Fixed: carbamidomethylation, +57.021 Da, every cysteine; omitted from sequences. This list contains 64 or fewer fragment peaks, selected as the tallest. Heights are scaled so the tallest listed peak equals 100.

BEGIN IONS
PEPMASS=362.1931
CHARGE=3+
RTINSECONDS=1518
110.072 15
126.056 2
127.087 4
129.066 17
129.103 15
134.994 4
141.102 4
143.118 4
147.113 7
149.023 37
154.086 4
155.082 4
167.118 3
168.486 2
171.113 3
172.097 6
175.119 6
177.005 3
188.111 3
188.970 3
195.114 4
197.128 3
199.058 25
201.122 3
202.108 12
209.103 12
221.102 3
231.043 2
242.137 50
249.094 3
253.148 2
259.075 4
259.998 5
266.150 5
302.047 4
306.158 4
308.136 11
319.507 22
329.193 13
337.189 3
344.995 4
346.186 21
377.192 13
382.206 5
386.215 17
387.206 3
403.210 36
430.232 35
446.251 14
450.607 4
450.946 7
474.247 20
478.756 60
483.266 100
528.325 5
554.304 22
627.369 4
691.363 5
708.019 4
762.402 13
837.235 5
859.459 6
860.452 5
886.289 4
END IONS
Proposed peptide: GAPPAHAPGPGR (almost certain, 99%)
Modified residues: none
Molecular formula: C47H73N17O13
Calculated monoisotopic mass: 1083.5574 Da
Mass error: +0.1 ppm
Intensity explained: 68%
Bonds covered: 9 of 11
Protein: EKC/KEOPS complex subunit LAGE3 (LAGE3, Q14657)
Location: 36-47
Protein's organism: Homo sapiens
Observed mass: 1083.557 Da
Residues whose order the peaks leave open: G1-A2, P10-G11
Peak labels: 110.072 (imm H), 127.087 (PG-CO internal), 129.066 (b2), 155.082 (PG internal), 167.118 (PP-CO internal), 175.119 (y1), 195.114 (PP internal), 209.103 (AH internal), 242.137 (y5++), 266.150 (APP internal), 306.158 (PAH internal), 319.507 (y10+++), 329.193 (y3), 337.189 (APPA internal), 346.186 (y7++), 377.192 (PAHA internal), 386.215 (y4), 403.210 (PPAH internal), 430.232 (y9++), 474.247 (PPAHA internal), 478.756 (y10++), 483.266 (y5), 554.304 (y6), 691.363 (y7), 762.402 (y8), 859.459 (y9)

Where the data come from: Sample species: Homo sapiens. Precursor fragmentation: HCD.